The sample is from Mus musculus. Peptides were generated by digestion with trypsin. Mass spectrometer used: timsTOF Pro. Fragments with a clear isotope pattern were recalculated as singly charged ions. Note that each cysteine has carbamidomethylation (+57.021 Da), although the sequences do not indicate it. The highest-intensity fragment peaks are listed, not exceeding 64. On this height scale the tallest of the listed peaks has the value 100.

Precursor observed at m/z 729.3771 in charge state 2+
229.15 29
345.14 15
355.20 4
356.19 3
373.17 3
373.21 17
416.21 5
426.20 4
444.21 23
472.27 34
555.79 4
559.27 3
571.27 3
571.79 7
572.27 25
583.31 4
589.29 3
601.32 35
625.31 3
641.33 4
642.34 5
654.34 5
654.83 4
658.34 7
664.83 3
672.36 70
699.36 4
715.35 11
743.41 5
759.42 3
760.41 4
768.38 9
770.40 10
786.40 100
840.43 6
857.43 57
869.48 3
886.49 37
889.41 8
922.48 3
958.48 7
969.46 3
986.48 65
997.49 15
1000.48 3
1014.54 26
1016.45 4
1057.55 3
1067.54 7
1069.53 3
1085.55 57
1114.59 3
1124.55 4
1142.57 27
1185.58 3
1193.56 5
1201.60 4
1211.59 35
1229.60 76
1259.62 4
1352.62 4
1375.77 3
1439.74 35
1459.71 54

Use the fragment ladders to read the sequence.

Precursor (2+) at m/z 729.3771: neutral mass 1456.740 Da.

Reading the y ions from the C-terminus, with water plus a proton (19.018) as the start:
y2 229.15: +210.13 = a gap that fits L/I + P (order open)
y4 373.21: +144.06 = a gap that fits G + S (order open)
y5 472.27: +99.06 = V
y6 601.32: +129.05 = E
y7 672.36: +71.04 = A
y? 886.49: +214.13 = a gap that fits L/I + T (order open)
y? 1014.54: +128.05 = Q
From the end of the y ladder to the whole peptide (MH+): 443.21 = a gap (residues unknown)

b ladder, starting at 1.007 for a proton, read from the N-terminus:
b? 345.14: +344.13 = a gap (residues unknown)
b? 444.21: +99.07 = V
b? 572.27: +128.06 = Q
b? 786.40: +214.13 = a gap that fits L/I + T (order open)
b? 857.43: +71.03 = A
b? 986.48: +129.05 = E
b? 1085.55: +99.07 = V
b? 1142.57: +57.02 = G
b? 1229.60: +87.03 = S
Last b ion to MH+ minus water: 210.14 = a gap that fits L/I + P (order open)

Sequence with mass gaps: [344.13 Da]VQ[214.13 Da]AEVGS[210.13 Da].

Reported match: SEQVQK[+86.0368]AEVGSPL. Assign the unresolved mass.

SEQ weighs 344.133, for the gap of 344.13.
K[+86.0368] weighs 214.132, for the gap of 214.13.
PL weighs 210.137, for the gap of 210.13.
Whole peptide: calculated 1456.741 Da, measured 1456.740.

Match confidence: 0.90
Peak assignments: 786.40: b6, 1229.60: b11, 672.36: y7, 986.48: b8, 857.43: b7, 1085.55: b9, 886.49: y8, 601.32: y6, 1211.59: b11-H2O, 472.27: y5, 229.15: y2, 1142.57: b10, 1014.54: y9, 572.27: b5, 444.21: b4, 373.21: y4, 345.14: b3, 768.38: b6-H2O, 571.79: b10++, 1067.54: b9-H2O, 958.48: a8, 416.21: a4, 654.34: y7-H2O, 1124.55: b10-H2O, 654.83: b12-H2O++, 426.20: b4-H2O, 1201.60: a11, 583.31: y6-H2O, 1057.55: a9, 356.19: int(QVQ), 373.17: int(EVGS), 969.46: b8-NH3